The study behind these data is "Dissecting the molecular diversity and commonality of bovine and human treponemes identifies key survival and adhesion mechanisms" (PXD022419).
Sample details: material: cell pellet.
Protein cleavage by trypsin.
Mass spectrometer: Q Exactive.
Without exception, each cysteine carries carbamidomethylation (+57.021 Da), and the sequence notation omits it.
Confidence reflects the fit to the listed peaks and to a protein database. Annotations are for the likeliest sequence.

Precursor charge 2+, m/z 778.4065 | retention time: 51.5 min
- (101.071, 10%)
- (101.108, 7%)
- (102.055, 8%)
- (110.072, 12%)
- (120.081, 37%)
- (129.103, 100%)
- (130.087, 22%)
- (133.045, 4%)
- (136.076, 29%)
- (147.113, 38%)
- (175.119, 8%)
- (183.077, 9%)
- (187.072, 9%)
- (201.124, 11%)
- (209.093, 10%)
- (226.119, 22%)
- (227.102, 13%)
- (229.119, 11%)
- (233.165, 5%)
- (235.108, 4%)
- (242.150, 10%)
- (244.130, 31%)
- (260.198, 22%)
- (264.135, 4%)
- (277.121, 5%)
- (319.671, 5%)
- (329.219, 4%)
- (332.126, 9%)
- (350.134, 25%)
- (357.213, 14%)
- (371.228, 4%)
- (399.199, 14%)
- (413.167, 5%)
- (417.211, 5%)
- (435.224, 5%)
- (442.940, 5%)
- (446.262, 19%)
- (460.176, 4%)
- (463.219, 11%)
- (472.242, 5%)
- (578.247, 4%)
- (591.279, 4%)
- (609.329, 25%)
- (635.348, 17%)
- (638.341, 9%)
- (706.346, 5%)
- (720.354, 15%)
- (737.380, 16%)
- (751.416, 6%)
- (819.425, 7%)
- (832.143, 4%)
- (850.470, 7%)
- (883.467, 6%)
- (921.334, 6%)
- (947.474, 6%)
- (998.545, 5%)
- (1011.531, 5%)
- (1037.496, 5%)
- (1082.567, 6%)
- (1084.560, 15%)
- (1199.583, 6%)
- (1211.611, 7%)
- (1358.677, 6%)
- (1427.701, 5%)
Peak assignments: y1 (147.11), y2 (260.20), y4 (446.26), y5 (609.33), y6 (737.38), y7 (850.47), y9 (1084.56), y10 (1199.58), y12 (1427.70), b2 (244.13), b3 (357.21), b4 (472.24), b6 (706.35), b7 (819.43), b8 (947.47), y1-H2O (129.10), y1-NH3 (130.09), y3-H2O (371.23), y6-NH3 (720.35), b2-H2O (226.12), b2-NH3 (227.10), a1 (101.11), a3 (329.22), internal GE (187.07), internal DI-CO (201.12), internal DI (229.12), internal SF (235.11), internal IQ (242.15), internal DSF-H2O (332.13), internal DSF (350.13), internal IDSF (463.22), Q immonium (101.07), E immonium (102.06), F immonium (120.08), Y immonium (136.08)
Candidate: KDIDSFIQYGEIK
Assignment confidence: very strong
Other candidates: nothing close
Modified residues: none; Molecular formula: C71H110N16O23; Backbone bonds with an ion: 10 of 12; Neutral mass: 1554.798 Da; Stretches of unproven order: S5-F6, G10-E11